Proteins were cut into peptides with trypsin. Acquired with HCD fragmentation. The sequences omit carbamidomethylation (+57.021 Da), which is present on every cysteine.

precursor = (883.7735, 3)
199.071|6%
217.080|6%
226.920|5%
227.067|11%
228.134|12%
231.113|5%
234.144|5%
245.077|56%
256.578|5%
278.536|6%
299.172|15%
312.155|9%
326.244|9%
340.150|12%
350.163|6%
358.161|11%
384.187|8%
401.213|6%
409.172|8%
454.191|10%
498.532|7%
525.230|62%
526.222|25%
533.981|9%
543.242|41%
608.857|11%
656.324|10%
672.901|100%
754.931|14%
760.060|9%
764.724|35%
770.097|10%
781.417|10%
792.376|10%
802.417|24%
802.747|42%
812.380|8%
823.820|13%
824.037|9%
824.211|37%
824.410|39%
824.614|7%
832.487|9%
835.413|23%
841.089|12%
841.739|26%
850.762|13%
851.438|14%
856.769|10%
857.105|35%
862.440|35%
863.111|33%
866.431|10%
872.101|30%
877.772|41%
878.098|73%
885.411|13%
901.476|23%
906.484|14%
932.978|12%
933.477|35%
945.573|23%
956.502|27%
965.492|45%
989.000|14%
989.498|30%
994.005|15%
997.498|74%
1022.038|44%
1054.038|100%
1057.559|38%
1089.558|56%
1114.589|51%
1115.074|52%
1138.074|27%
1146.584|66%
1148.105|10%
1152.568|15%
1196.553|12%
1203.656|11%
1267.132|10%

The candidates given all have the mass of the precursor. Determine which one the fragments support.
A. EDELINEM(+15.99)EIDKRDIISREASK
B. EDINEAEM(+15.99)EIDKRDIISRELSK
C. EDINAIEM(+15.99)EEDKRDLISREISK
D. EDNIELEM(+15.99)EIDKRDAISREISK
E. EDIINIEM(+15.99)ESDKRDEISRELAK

The answer is EDINAIEM(+15.99)EEDKRDLISREISK, option C. Series b and y, matched ions: 2 for A, 10 for B, 14 for C, 4 for D and 3 for E.

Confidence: 99%
Marked peaks:
a2 217.080
b2-H2O 227.067
internal IN 228.134
y2 234.144
b2 245.077
internal INA 299.172
b3-H2O 340.150
b3 358.161
b4-H2O 454.191
b5-H2O 525.230
b5 543.242
y10++ 608.857
b6 656.324
y11++ 672.901
y19+++ 764.724
y20+++ 802.417
y20+++ isotope 802.747
y7 832.487
precursor-CH4SO+++ 862.440
precursor-H2O+++ 877.772
precursor-NH3+++ 878.098
y15++ 932.978
y8 945.573
y16-CH4SO++ 965.492
y16++ 997.498
y17-CH4SO++ 1022.038
y17++ 1054.038
y18-CH4SO++ 1057.559
y18++ 1089.558
y19-NH3++ 1138.074
y19++ 1146.584